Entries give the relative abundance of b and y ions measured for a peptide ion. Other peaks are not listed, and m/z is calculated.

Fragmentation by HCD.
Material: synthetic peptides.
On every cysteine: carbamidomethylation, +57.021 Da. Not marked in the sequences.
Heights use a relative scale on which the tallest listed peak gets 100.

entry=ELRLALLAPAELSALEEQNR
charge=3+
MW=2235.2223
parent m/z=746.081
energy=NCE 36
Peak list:
175.1190 <12>(y1) 243.1339 <4>(b2)
289.1619 <6>(y2) 399.2350 <2>(b3)
405.2658 <1>(b7++) 417.2205 <16>(y3)
440.7844 <7>(b8++) 489.3108 <5>(b9++)
512.3191 <2>(b4) 524.8293 <2>(b10++)
546.2631 <25>(y4) 583.3562 <6>(b5)
589.3506 <1>(b11++) 675.3057 <39>(y5)
678.8413 <1>(y12++) 696.4403 <24>(b6)
788.3897 <40>(y6) 809.5244 <36>(b7)
859.4268 <30>(y7) 880.5615 <100>(b8)
946.4589 <55>(y8) 1048.6514 <13>(b10)
1059.5430 <16>(y9) 1177.6940 <27>(b11)
1188.5854 <9>(y10) 1259.6227 <6>(y11)
1356.6754 <8>(y12) 1377.8101 <1>(b13)
1427.7125 <1>(y13)
$$$$

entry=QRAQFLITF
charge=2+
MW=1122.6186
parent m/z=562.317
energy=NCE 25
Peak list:
166.0863 <20>(y1) 267.1339 <79>(y2)
285.1670 <1>(b2) 316.1692 <4>(b5++)
356.2041 <1>(b3) 372.7112 <20>(b6++)
380.2180 <4>(y3) 429.2532 <14>(b7++)
479.7771 <29>(b8++) 484.2627 <4>(b4)
493.3021 <1>(y4) 631.3311 <14>(b5)
640.3705 <1>(y5) 744.4152 <49>(b6)
857.4992 <100>(b7) 958.5469 <15>(b8)
$$$$

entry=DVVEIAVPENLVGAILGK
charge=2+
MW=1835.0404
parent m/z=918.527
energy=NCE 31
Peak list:
147.1128 <18>(y1) 204.1343 <14>(y2)
215.1026 <38>(b2) 314.1711 <51>(b3)
317.2183 <21>(y3) 430.3024 <8>(y4)
443.2137 <65>(b4) 501.3395 <5>(y5)
555.8295 <4>(y11++) 556.2977 <30>(b5)
558.3610 <26>(y6) 627.3348 <41>(b6)
657.4294 <10>(y7) 726.4033 <5>(b7)
770.5134 <6>(y8) 884.5564 <6>(y9)
1013.5990 <3>(y10) 1110.6517 <100>(y11)
1179.6256 <2>(b11) 1209.7201 <20>(y12)
1280.7573 <20>(y13) 1393.8413 <5>(y14)
1522.8839 <3>(y15)
$$$$

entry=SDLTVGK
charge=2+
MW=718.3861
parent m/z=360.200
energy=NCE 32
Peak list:
147.1128 <16>(y1) 202.6288 <1>(y4++)
203.0663 <30>(b2) 204.1343 <100>(y2)
259.1708 <1>(y5++) 303.2027 <47>(y3)
316.1503 <2>(b3) 404.2504 <41>(y4)
417.1980 <1>(b4) 517.3344 <24>(y5)
632.3614 <7>(y6)
$$$$

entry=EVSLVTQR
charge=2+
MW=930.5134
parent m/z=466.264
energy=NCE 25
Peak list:
175.1190 <8>(y1) 229.1183 <25>(b2)
252.1505 <3>(y4++) 303.1775 <9>(y2)
308.6925 <4>(y5++) 316.1503 <7>(b3)
352.2085 <11>(y6++) 404.2252 <96>(y3)
429.2344 <6>(b4) 503.2936 <96>(y4)
616.3777 <20>(y5) 703.4097 <100>(y6)
$$$$

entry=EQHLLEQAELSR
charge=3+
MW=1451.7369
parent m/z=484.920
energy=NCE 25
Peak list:
175.1190 <8>(y1) 188.1212 <3>(y3++)
252.6425 <2>(y4++) 258.1085 <7>(b2)
262.1510 <31>(y2) 288.1610 <21>(y5++)
311.1714 <3>(b5++) 352.1903 <6>(y6++)
375.2350 <67>(y3) 375.6927 <11>(b6++)
395.1674 <9>(b3) 416.7116 <3>(y7++)
439.7220 <20>(b7++) 473.2536 <4>(y8++)
475.2405 <12>(b8++) 504.2776 <94>(y4)
508.2514 <17>(b4) 539.7618 <4>(b9++)
575.3148 <100>(y5) 596.3038 <1>(b10++)
598.3251 <3>(y10++) 621.3355 <21>(b5)
703.3734 <23>(y6) 750.3781 <28>(b6)
832.4159 <6>(y7) 878.4366 <12>(b7)
949.4738 <5>(b8) 1078.5164 <2>(b9)
$$$$

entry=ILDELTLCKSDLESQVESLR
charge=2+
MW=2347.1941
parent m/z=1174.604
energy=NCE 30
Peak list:
175.1190 <20>(y1) 227.1754 <8>(b2)
342.2024 <17>(b3) 375.2350 <23>(y3)
471.2449 <46>(b4) 504.2776 <14>(y4)
584.3290 <6>(b5) 603.3461 <18>(y5)
685.3767 <24>(b6) 731.4046 <6>(y6)
775.8776 <16>(y13++) 798.4608 <5>(b7)
818.4366 <41>(y7) 832.4196 <7>(y14++)
882.9435 <38>(y15++) 939.4855 <24>(y16++)
947.4792 <26>(y8) 1004.0068 <41>(y17++)
1060.5634 <43>(y9) 1061.5203 <32>(y18++)
1118.0623 <8>(y19++) 1173.6184 <8>(b10)
1262.6223 <100>(y11) 1288.6454 <7>(b11)
1390.7173 <61>(y12) 1550.7479 <72>(y13)
1663.8319 <29>(y14) 1764.8796 <19>(y15)
$$$$

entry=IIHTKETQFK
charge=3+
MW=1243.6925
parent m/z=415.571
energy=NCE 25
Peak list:
147.1128 <25>(y1) 294.1812 <10>(y2)
441.2400 <9>(y7++) 509.7694 <100>(y8++)
566.3115 <58>(y9++) 652.3301 <9>(y5)
881.4727 <10>(y7)
$$$$

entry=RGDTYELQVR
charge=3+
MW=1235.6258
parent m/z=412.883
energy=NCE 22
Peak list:
175.1190 <14>(y1) 201.6266 <3>(y3++)
214.1299 <1>(b2) 258.1686 <16>(y4++)
274.1874 <27>(y2) 297.1375 <4>(b5++)
322.6899 <1>(y5++) 329.1568 <9>(b3)
361.6588 <6>(b6++) 402.2459 <68>(y3)
404.2216 <2>(y6++) 418.2009 <2>(b7++)
430.2045 <100>(b4) 482.2302 <1>(b8++)
515.3300 <85>(y4) 593.2678 <59>(b5)
644.3726 <52>(y5) 722.3104 <46>(b6)
807.4359 <1>(y6) 835.3945 <3>(b7)
963.4531 <1>(b8)
$$$$

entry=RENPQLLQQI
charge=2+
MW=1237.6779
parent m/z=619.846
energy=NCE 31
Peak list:
132.1019 <8>(y1) 260.1605 <23>(y2)
286.1510 <4>(b2) 313.1562 <28>(b5++)
369.6983 <29>(b6++) 388.2191 <6>(y3)
400.1939 <29>(b3) 426.2403 <8>(b7++)
490.2696 <4>(b8++) 497.2467 <2>(b4)
501.3031 <2>(y4) 554.2989 <10>(b9++)
614.3872 <1>(y5) 625.3052 <62>(b5)
738.3893 <100>(b6) 839.4985 <2>(y7)
851.4734 <91>(b7) 979.5320 <67>(b8)
1107.5906 <6>(b9)
$$$$

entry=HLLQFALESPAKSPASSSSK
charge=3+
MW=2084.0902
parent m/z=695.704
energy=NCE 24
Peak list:
147.1128 <10>(y1) 234.1448 <6>(y2)
251.1503 <90>(b2) 321.1768 <2>(y3)
355.7029 <7>(b6++) 364.2343 <13>(b3)
408.2089 <3>(y4) 412.2449 <5>(b7++)
439.7325 <5>(y9++) 475.2511 <3>(y10++)
476.7662 <6>(b8++) 492.2929 <9>(b4)
495.2409 <3>(y5) 520.2822 <5>(b9++)
523.7775 <30>(y11++) 567.2935 <53>(y12++)
631.8148 <9>(y13++) 639.3613 <9>(b5)
663.3308 <18>(y7) 688.3568 <8>(y14++)
710.3984 <19>(b6) 711.8906 <9>(b13++)
723.8754 <10>(y15++) 750.3629 <25>(y8)
797.4096 <14>(y16++) 823.4825 <10>(b7)
861.4388 <25>(y17++) 878.4578 <10>(y9)
917.9809 <100>(y18++) 949.4949 <7>(y10)
952.5251 <19>(b8) 974.5229 <28>(y19++)
1039.5571 <11>(b9) 1046.5476 <16>(y11)
1133.5797 <6>(y12) 1207.6470 <6>(b11)
1262.6223 <3>(y13)
$$$$